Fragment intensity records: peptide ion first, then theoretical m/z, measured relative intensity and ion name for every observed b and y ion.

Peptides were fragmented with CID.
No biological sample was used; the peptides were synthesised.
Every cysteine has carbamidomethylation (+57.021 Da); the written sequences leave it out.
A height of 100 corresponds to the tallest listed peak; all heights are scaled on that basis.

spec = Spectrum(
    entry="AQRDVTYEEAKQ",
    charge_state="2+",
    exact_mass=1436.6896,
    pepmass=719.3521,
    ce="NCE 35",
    moz=[275.171,346.208,356.204,471.231,475.251,482.230,546.751,570.299,582.270,604.294,619.804,646.318,671.347,683.833,767.357,834.410,868.405,963.453,967.473,1082.500,1092.496,1163.533,1291.628],
    ab=[6,10,2,7,5,3,9,12,5,4,2,14,15,2,3,17,6,24,5,2,54,100,24],
    label=["y2","y3","b3","b4","y4","b8^2+","b9^2+","b5","b10^2+","y5","y10^2+","b11^2+","b6","y11^2+","y6","b7","y7","b8","y8","y9","b9","b10","b11"]
)

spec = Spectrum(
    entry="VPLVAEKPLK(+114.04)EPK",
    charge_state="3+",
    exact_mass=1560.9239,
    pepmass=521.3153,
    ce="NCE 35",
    moz=[197.128,244.166,310.213,409.281,413.245,480.318,541.814,577.332,609.361,626.867,659.890,683.409,731.935,825.483],
    ab=[8,13,13,8,11,3,5,39,3,76,26,100,58,5],
    label=["b2","y2","b3","b4","y6^2+","b5","y8^2+","y9^2+","b6","y10^2+","b11^2+","y11^2+","y12^2+","y6"]
)

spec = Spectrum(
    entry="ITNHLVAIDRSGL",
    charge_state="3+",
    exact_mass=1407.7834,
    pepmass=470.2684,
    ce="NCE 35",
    moz=[189.123,215.139,274.145,276.155,290.166,330.687,339.700,366.206,375.219,415.740,431.761,432.257,489.274,540.812,547.283,567.325,579.325,597.833,610.841,639.352,648.357,660.367,678.393,731.405,749.430,830.473],
    ab=[1,6,1,8,3,62,34,49,29,8,18,21,4,3,100,11,8,53,10,32,33,48,26,68,48,4],
    label=["y2","b2","y5^2+","y3","b5^2+","y6^2+","b6^2+","y7^2+","b7^2+","y8^2+","b8^2+","y4","b9^2+","y10^2+","y5","b10^2+","b5","y11^2+","b11^2+","b12^2+","y12^2+","y6","b6","y7","b7","y8"]
)

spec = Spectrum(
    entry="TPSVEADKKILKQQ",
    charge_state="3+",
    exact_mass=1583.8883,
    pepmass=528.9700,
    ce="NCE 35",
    moz=[199.108,275.135,286.140,379.250,385.208,403.230,443.298,478.756,500.811,514.251,516.314,536.330,585.288,591.840,600.851,629.398,650.385,655.888,693.901,700.315,719.917,742.428,757.493,828.410,885.588],
    ab=[7,3,1,13,3,4,77,7,4,26,10,4,2,5,29,15,15,6,100,36,9,15,6,4,1],
    label=["b2","y2","b3","y6^2+","b4","y3","y7^2+","b9^2+","y8^2+","b5","y4","y9^2+","b6","b11^2+","y10^2+","y5","y11^2+","b12^2+","y12^2+","b7","b13^2+","y13^2+","y6","b8","y7"]
)

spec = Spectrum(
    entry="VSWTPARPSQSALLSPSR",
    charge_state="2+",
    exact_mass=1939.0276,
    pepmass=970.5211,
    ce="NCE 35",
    moz=[359.204,373.187,446.236,474.235,559.320,571.287,599.304,634.823,642.325,649.862,672.404,685.381,691.365,733.907,743.441,747.907,784.431,791.423,798.426,830.473,839.949,877.471,895.478,920.987,958.532,982.510,1045.564,1110.569,1142.616,1197.601,1268.638,1381.722,1466.807,1494.806,1581.838,1765.923],
    ab=[10,1,13,4,9,1,3,3,4,4,7,1,3,25,6,1,10,1,26,9,3,4,1,9,4,3,4,6,100,4,9,10,9,25,19,4],
    label=["y3","b3","y4","b4","y5","b5","b11^2+","b12^2+","b6","y12^2+","y6","y13^2+","b13^2+","y14^2+","y7","b14^2+","y15^2+","b15^2+","b7","y8","b16^2+","y16^2+","b8","y17^2+","y9","b9","y10","b10","y11","b11","b12","b13","y14","b14","b15","b17"]
)

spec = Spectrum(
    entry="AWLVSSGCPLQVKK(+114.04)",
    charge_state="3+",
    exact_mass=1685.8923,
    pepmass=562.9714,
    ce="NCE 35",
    moz=[258.124,261.156,371.208,389.251,413.761,470.276,488.319,493.776,522.287,609.319,616.378,644.340,658.853,701.362,715.395,729.462,826.515,861.392],
    ab=[34,5,22,5,13,15,5,4,16,75,6,3,54,1,100,3,8,3],
    label=["b2","y1","b3","y2","y6^2+","b4","y3","y7^2+","y8^2+","y10^2+","y4","b6","y11^2+","b7","y12^2+","y5","y6","b8"]
)

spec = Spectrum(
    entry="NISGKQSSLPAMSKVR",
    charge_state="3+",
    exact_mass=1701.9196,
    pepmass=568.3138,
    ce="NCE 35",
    moz=[175.119,228.134,274.187,310.681,315.166,346.200,394.726,401.706,402.282,451.268,458.248,489.314,494.784,500.283,506.775,538.300,542.293,602.329,620.355,628.341,651.330,666.377,691.392,694.888,715.373,738.404,764.911,788.445,794.946,802.405,901.529,915.489,988.561,1075.593],
    ab=[1,8,2,2,1,2,100,3,4,6,3,16,2,7,2,5,10,8,21,2,1,4,14,10,3,94,2,66,2,12,2,25,1,1],
    label=["y1","b2","y2","y5^2+","b3","y6^2+","y7^2+","b8^2+","y3","y8^2+","b9^2+","y4","y9^2+","b5","b10^2+","y10^2+","b11^2+","y11^2+","y5","b6","b13^2+","y12^2+","y6","y13^2+","b7","y14^2+","b15^2+","y7","y15^2+","b8","y8","b9","y9","y10"]
)

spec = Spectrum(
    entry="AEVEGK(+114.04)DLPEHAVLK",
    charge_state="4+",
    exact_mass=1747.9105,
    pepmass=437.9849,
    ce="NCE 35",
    moz=[201.087,300.155,364.682,397.232,422.196,429.198,430.302,453.774,478.738,483.928,511.287,516.951,660.867,725.388,793.457],
    ab=[12,3,2,14,5,7,2,11,5,5,12,100,9,1,1],
    label=["b2","b3","b6^2+","y7^2+","b7^2+","b4","y4","y8^2+","b8^2+","y12^3+","y9^2+","y13^3+","y11^2+","y12^2+","y7"]
)

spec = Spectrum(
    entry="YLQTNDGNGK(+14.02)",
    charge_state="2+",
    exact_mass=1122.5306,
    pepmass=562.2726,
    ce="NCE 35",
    moz=[218.150,277.155,332.193,389.214,405.213,424.199,480.741,504.241,506.261,618.284,620.304,719.332,735.331,792.352,847.390,906.395,960.474,963.417],
    ab=[5,36,2,20,31,70,10,19,17,28,8,91,9,1,100,3,3,3],
    label=["y2","b2","y3","y4","b3","y8^2+","y9^2+","y5","b4","y6","b5","y7","b6","b7","y8","b8","y9","b9"]
)

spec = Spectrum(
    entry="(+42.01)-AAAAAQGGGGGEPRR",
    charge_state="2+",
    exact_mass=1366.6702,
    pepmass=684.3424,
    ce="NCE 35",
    moz=[185.092,256.129,327.166,364.694,393.204,398.203,421.715,428.273,485.744,521.263,526.262,557.315,583.283,592.300,597.286,614.337,627.819,640.305,671.358,697.326,728.380,754.348,785.401,811.369,842.423,940.412,970.481,1041.518,1112.556,1193.566],
    ab=[3,79,88,2,5,41,7,100,7,17,7,17,27,15,11,9,15,8,3,5,5,6,7,4,21,1,8,6,3,27],
    label=["b2","b3","b4","y7^2+","y8^2+","b5","y9^2+","y3","y10^2+","y11^2+","b6","y4","b7","y13^2+","b14^2+","y5","y14^2+","b8","y6","b9","y7","b10","y8","b11","y9","b12","y10","y11","y12","b14"]
)

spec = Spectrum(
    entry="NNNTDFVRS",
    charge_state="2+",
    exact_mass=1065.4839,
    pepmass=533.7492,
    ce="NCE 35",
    moz=[229.093,262.151,312.161,343.136,361.219,419.706,444.184,476.728,481.228,508.288,559.211,623.315,706.279,724.362,805.348,838.405],
    ab=[26,51,2,11,26,11,22,17,100,45,9,42,6,49,17,58],
    label=["b2","y2","y5^2+","b3","y3","y7^2+","b4","y8^2+","b8^2+","y4","b5","y5","b6","y6","b7","y7"]
)

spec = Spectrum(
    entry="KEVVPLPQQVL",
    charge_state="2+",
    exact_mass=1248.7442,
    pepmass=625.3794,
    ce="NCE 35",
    moz=[231.170,258.145,357.213,359.229,456.282,510.298,553.334,559.832,584.340,666.419,697.424,794.477,891.530,893.545,1019.588],
    ab=[2,7,8,2,100,13,2,59,45,41,1,79,3,8,8],
    label=["y2","b2","b3","y3","b4","b9^2+","b5","b10^2+","y5","b6","y6","y7","b8","y8","b9"]
)

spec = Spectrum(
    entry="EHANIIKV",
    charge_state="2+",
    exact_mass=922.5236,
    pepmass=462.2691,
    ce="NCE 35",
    moz=[226.598,246.181,267.109,338.146,339.682,359.265,397.748,403.730,452.189,472.349,565.273,586.392,657.429,678.357,794.488,806.452],
    ab=[4,82,25,11,4,32,35,53,33,13,19,25,73,100,1,12],
    label=["b4^2+","y2","b2","b3","b6^2+","y3","y7^2+","b7^2+","b4","y4","b5","y5","y6","b6","y7","b7"]
)